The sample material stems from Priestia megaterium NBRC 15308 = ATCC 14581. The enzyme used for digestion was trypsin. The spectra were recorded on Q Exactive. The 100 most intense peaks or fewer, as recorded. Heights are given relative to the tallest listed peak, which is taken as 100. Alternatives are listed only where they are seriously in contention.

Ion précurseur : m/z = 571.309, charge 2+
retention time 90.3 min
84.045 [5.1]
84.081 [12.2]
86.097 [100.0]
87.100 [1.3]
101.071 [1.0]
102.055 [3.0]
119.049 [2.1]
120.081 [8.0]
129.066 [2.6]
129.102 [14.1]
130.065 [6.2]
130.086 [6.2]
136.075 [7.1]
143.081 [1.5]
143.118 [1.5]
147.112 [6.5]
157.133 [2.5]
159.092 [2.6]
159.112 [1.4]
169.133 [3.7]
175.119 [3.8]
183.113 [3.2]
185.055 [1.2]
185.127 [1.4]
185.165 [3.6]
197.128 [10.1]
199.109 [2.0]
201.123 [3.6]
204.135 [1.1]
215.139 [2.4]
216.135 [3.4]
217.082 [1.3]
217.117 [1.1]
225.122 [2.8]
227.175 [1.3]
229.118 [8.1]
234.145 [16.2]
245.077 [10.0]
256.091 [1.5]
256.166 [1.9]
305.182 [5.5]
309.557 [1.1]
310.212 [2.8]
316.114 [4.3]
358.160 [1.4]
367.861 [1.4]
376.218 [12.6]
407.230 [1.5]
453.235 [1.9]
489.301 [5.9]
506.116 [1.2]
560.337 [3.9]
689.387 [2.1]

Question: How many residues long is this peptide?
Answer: Length: 11 residues.

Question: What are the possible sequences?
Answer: (pyro)-QLIDEAIAASK, 99%

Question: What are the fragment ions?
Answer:
* 84.045 = a1
* 84.081 = imm(K-NH3)
* 86.097 = imm(L/I)
* 87.100 = imm(L/I) isotope
* 101.071 = imm(Q)
* 102.055 = imm(E)
* 129.102 = y1-H2O
* 130.086 = y1-NH3
* 143.081 = int(AA)
* 147.112 = y1
* 157.133 = int(AI-CO)
* 185.127 = int(AI)
* 197.128 = a2
* 201.123 = int(ID-CO)
* 216.135 = y2-H2O
* 217.082 = int(DE-CO)
* 217.117 = y2-NH3
* 225.122 = b2
* 227.175 = int(LI)
* 229.118 = int(ID)
* 234.145 = y2
* 245.077 = int(DE)
* 256.166 = int(AIA)
* 305.182 = y3
* 310.212 = a3
* 316.114 = int(DEA)
* 358.160 = int(IDE)
* 376.218 = y4
* 453.235 = b4
* 489.301 = y5
* 560.337 = y6
* 689.387 = y7

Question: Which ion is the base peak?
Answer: The signal at m/z 86.097 corresponds to imm(L/I), namely the immonium ion of leucine or isoleucine.

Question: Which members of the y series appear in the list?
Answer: y1, y2, y3, y4, y5, y6 and y7.

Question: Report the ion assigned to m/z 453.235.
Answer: m/z 453.235 is identified as b4, representing the first 4 residues (QLID), charge 1+.

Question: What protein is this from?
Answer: Cytidine deaminase (cdd, A0A0B6AWG8), residues 5 to 15.